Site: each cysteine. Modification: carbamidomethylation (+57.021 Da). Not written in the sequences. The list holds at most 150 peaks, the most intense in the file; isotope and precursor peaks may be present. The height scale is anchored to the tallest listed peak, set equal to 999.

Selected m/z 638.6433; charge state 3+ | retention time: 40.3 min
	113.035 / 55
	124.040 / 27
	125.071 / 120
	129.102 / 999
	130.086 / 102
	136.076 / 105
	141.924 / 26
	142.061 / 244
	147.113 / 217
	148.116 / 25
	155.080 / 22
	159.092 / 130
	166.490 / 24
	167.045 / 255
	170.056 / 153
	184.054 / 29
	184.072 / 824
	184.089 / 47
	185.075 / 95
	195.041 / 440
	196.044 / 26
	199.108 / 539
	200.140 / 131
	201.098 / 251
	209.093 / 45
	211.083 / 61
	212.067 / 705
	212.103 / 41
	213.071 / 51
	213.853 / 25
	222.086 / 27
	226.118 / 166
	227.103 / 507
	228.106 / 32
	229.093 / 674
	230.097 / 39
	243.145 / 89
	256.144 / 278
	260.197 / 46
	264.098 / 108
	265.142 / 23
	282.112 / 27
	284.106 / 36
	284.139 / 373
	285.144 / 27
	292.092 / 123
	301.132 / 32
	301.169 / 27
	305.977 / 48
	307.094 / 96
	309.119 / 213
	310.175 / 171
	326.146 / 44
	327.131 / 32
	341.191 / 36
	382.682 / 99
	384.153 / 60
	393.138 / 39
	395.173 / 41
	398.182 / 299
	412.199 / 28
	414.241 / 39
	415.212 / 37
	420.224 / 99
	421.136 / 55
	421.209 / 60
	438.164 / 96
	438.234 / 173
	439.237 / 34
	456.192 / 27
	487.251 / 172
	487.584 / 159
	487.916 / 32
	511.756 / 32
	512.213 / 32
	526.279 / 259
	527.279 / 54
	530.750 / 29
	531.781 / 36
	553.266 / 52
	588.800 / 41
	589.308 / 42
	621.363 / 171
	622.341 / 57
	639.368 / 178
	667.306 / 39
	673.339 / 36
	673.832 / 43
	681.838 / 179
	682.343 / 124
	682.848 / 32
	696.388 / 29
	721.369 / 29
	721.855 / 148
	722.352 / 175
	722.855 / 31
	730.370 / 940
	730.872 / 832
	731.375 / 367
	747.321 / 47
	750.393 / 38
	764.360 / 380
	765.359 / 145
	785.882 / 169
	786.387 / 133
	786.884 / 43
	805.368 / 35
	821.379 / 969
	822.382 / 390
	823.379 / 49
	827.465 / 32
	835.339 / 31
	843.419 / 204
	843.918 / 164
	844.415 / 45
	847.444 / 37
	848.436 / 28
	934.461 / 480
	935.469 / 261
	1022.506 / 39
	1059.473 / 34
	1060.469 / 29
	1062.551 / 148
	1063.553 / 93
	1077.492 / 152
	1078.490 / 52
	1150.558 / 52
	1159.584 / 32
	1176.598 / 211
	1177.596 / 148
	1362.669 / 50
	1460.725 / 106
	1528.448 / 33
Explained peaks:
147.113  y_1
310.175  y_2
438.234  y_3
553.266  y_4
667.306  y_5
764.360  y_6
382.682  y_6(2+)
821.379  y_7
934.461  y_8
1062.551  y_9
531.781  y_9(2+)
1176.598  y_10
588.800  y_10(2+)
1362.669  y_11
681.838  y_11(2+)
730.370  y_12(2+)
843.419  y_14(2+)
229.093  b_2
326.146  b_3
1150.558  b_10
129.102  y_1-H2O
130.086  y_1-NH3
420.224  y_3-H2O
421.209  y_3-NH3
747.321  y_6-NH3
1159.584  y_10-NH3
721.369  y_12-H2O(2+)
721.855  y_12-NH3(2+)
785.882  y_13-H2O(2+)
211.083  b_2-H2O
212.067  b_2-NH3
309.119  b_3-NH3
438.164  b_4-NH3
835.339  b_7-NH3
201.098  a_2
155.080  internal GP
199.108  internal PE-CO
209.093  internal PE-H2O
212.103  internal NP
227.103  internal PE
243.145  internal NK
256.144  internal PW-CO
284.139  internal PW
301.132  internal WN
327.131  internal PND
384.153  internal GPND
398.182  internal PWN
526.279  internal PWNK
136.076  imm. Y
159.092  imm. W
148.116  y_1+i
213.071  b_2-NH3+i
228.106  internal PE+i
230.097  b_2+i
285.144  internal PW+i
439.237  y_3+i
527.279  internal PWNK+i
682.343  y_11(2+)+i
682.848  y_11(2+)+2i
722.352  y_12-NH3(2+)+i
722.855  y_12-NH3(2+)+2i
730.872  y_12(2+)+i
731.375  y_12(2+)+2i
765.359  y_6+i
786.387  y_13-H2O(2+)+i
786.884  y_13-H2O(2+)+2i
822.382  y_7+i
823.379  y_7+2i
843.918  y_14(2+)+i
844.415  y_14(2+)+2i
935.469  y_8+i
1063.553  y_9+i
1177.596  y_10+i
Best hit: NNPEPWNKLGPNDQYK
ID confidence: confident, 99%
Modified residues: none; Elemental formula: C85H124N24O27; Calculated monoisotopic mass: 1912.9068 Da; Intensity explained: 73%; Backbone bonds with an ion: 14 of 15; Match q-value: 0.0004; Source protein: Cytochrome c oxidase subunit NDUFA4 (NDUFA4, O00483); Precursor neutral mass: 1912.908 Da; Stretches of unproven order: none

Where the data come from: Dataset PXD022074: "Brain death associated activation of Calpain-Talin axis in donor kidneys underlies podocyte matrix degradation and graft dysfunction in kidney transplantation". The sample was sourced from Homo sapiens. Recorded for this sample: run type: fraction series; material: kidney cortex biopsy, pooled; fraction: gel slice 24. The protein sample was treated with trypsin for digestion. The data come from Q Exactive HF.